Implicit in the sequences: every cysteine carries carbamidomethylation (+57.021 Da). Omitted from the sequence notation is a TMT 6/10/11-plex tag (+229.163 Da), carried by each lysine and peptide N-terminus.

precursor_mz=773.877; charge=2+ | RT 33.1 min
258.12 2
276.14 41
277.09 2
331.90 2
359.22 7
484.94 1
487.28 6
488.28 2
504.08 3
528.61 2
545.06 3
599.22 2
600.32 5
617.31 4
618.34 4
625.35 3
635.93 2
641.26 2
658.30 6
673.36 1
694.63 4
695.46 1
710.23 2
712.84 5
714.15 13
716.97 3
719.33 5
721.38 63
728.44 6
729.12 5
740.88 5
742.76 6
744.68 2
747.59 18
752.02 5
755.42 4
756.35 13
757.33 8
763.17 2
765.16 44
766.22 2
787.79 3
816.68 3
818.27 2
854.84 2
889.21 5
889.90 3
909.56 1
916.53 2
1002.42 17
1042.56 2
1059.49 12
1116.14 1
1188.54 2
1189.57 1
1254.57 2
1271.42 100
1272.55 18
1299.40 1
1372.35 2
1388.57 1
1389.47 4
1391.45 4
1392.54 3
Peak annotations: [(276.14, "y2 +TR"), (658.30, "y6"), (818.27, "y7 +C"), (1188.54, "y10 +QNQ"), (359.22, "b1 +E"), (487.28, "b2 +Q"), (889.21, "b5 +NQC"), (1002.42, "b6 +L"), (1059.49, "b7 +G"), (1271.42, "b9 +PD"), (1254.57, "b9-NH3"), (765.16, "parent-H2O^2+"), (1189.57, "y10 isotope"), (1272.55, "b9 isotope")]
Call: EQNQCLGPDTR [high, 99%]
Modifications: only the fixed ones
Elemental formula: C59[13C]4H104N19[15N]O23S
Monoisotopic mass: 1545.7408 Da
Matched intensity: 52%
Cleavages seen: 7 of 10
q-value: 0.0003
Protein match: Protein NDNF (Ndnf, Q8C119)
Organism: Mus musculus
Order not fixed by the main ion series: N3-Q4, P8-D9, T10-R11

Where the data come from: In terms of species, the sample is from Mus musculus. Proteins were digested with trypsin. Acquired with CID fragmentation. Fragment tolerance: 0.5 m/z.